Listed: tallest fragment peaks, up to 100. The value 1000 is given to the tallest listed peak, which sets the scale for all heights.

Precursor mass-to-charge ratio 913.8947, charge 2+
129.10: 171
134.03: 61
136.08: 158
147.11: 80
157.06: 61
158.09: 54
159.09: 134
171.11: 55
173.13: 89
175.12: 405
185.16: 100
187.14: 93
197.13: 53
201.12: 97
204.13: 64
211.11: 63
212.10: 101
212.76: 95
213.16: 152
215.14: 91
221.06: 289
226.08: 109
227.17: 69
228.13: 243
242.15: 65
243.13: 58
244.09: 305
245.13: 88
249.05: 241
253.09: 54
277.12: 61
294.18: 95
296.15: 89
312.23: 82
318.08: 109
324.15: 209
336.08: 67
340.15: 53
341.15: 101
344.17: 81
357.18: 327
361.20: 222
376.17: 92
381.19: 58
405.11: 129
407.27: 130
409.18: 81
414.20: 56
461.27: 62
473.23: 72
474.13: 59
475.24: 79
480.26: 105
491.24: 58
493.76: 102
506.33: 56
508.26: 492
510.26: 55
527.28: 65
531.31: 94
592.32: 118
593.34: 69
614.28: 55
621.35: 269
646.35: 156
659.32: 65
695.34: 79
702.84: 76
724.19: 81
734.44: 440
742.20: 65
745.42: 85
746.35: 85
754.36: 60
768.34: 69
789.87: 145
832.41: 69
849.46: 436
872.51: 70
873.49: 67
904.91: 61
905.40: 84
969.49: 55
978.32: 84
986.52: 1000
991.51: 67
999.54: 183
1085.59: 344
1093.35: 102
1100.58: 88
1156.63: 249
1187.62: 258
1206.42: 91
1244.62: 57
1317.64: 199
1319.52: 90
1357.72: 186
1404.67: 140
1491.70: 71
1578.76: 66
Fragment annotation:
ion	m/z
y1-NH3	158.09
imm W	159.09
int AV	171.11
y1	175.12
a2	221.06
int LI	227.17
b2	249.05
int HD	253.09
b3-H2O	318.08
b3	336.08
y2-NH3	344.17
y2	361.20
b4-H2O	405.11
y3-NH3	491.24
y7^2+	493.76
y3	508.26
y4	621.35
y10^2+	659.32
y11^2+	702.84
b7-H2O	724.19
y5	734.44
b7	742.20
y12^2+	746.35
y13^2+	789.87
y6	849.46
y7-NH3	969.49
b9	978.32
y7	986.52
y8	1085.59
b10	1093.35
y9	1156.63
b11	1206.42
y10	1317.64
b12	1319.52
y11	1404.67
y12	1491.70
Call: SC[+58.0055]SSSC[+58.0055]AVHDLIFWR
Match confidence: 0.99
Explained intensity: 51%; Protein match: Reticulon (RTN3, F6TT93); Protein positions: 42-56; Protein's organism: Callithrix jacchus; Stretches of unproven order: S1-C2

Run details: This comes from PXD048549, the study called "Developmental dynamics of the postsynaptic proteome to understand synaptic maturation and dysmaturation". The study's record names Callithrix jacchus and Mus musculus. Sample details: health: normal; time: adult; extract: postsynaptic density fraction. Protease used: trypsin. Tandem mass spectra were obtained on Q Exactive HF-X by means of HCD fragmentation.